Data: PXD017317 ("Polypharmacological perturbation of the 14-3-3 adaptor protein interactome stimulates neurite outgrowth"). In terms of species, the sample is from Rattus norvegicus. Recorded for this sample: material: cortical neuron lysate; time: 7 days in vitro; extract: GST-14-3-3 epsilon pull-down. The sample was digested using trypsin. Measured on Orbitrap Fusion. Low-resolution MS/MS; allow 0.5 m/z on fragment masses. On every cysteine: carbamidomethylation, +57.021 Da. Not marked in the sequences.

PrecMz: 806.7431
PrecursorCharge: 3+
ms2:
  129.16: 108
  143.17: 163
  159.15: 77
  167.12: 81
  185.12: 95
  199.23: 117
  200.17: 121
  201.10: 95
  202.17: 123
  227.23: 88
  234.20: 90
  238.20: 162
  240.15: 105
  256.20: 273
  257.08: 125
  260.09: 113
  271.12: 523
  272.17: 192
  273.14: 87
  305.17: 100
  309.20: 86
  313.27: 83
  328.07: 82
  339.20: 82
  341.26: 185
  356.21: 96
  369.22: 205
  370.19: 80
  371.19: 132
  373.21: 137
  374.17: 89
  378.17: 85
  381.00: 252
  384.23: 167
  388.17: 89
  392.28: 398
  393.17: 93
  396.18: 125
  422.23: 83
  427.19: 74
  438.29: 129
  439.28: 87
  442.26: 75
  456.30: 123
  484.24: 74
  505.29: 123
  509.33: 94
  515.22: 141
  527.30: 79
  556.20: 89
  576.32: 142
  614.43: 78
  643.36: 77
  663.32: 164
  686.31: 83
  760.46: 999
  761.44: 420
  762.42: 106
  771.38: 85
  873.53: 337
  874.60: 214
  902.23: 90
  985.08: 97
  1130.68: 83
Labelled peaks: y2 +SK = 234.20, y3 +A = 305.17, y4 +S = 392.28, y5 +L = 505.29, y6 +A = 576.32, y7 +S = 663.32, y8 +P = 760.46, y9 +L = 873.53, y12 +GSI = 1130.68, b2 +AA = 143.17, b3 +Q = 271.12, b4 +L = 384.23, b5 +M = 515.22, b6 +Q = 643.36, b7 +Q = 771.38, a4 = 356.21, y4 isotope = 393.17, y8 isotope = 761.44, y9 isotope = 874.60
Top candidate: AAQLMQQMANSNGSILPSALSASK
Estimated probability: 0.99
PTMs: none
Precursor mass error: +1.3 ppm
Matched intensity: 47%
Cleavages seen: 15 of 23
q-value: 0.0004
Protein: BAR/IMD domain-containing adapter protein 2 (Baiap2, Q6GMN2)
Taxon: Rattus norvegicus
Measured neutral mass: 2417.207 Da
Residues whose order the peaks leave open: M8-N12, G13-I15, S23-K24